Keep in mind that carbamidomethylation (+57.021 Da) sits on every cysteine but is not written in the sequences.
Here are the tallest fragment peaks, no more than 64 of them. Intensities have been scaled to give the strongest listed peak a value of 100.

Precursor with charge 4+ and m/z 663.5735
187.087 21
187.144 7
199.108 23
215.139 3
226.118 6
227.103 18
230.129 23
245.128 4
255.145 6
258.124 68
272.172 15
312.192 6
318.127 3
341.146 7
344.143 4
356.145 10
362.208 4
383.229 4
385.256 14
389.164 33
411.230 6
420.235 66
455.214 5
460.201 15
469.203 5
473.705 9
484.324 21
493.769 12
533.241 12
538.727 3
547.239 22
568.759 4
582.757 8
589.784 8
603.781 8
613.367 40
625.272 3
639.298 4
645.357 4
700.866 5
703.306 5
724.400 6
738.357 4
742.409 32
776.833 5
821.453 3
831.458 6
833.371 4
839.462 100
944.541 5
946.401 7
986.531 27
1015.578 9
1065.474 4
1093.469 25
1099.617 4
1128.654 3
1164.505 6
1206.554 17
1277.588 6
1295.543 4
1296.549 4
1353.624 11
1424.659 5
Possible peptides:
- AWMAPQDQPHENFIFPEEVLPR, 99%
Modified residues: none
Elemental formula: C122H175N31O34S
Theoretical neutral mass: 2650.2638 Da
Precursor error: +0.4 ppm
Cleavages seen: 12 of 21
Taxon: Synechocystis sp.
Order taken from the database: A1-W2, P5-N12, P21-R22
Interpreted peaks: 199.108 int. PE-CO | 226.118 int. PQ | 227.103 int. PE | 230.129 a2 | 245.128 int. FP | 255.145 y2-NH3 | 258.124 b2 | 272.172 y2 | 318.127 int. WM | 341.146 int. PQD | 356.145 int. PEE | 385.256 y3 | 389.164 b3 | 411.230 y7-H2O++ | 420.235 y7++ | 455.214 int. PEEV | 460.201 b4 | 469.203 int. PQDQ | 484.324 y4 | 493.769 y8++ | 613.367 y5 | 625.272 int. PHENF | 703.306 b12++ | 724.400 y6-H2O | 738.357 int. PHENFI | 742.409 y6 | 776.833 b13++ | 821.453 y7-H2O | 833.371 b14++ | 839.462 y7 | 986.531 y8 | 1099.617 y9

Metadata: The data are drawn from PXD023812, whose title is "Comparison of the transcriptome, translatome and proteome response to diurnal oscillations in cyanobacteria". Sample origin: Synechocystis sp. PCC 6803 substr. GT-I. Recorded for this sample: strain: PCC 6803 substrain GT-I; material: cells; medium: BG-11; setting: turbidostat photobioreactor, artificial day-night light regime, 7% CO2. For digestion, trypsin was used. The instrument was Q Exactive HF, and the fragmentation method was HCD.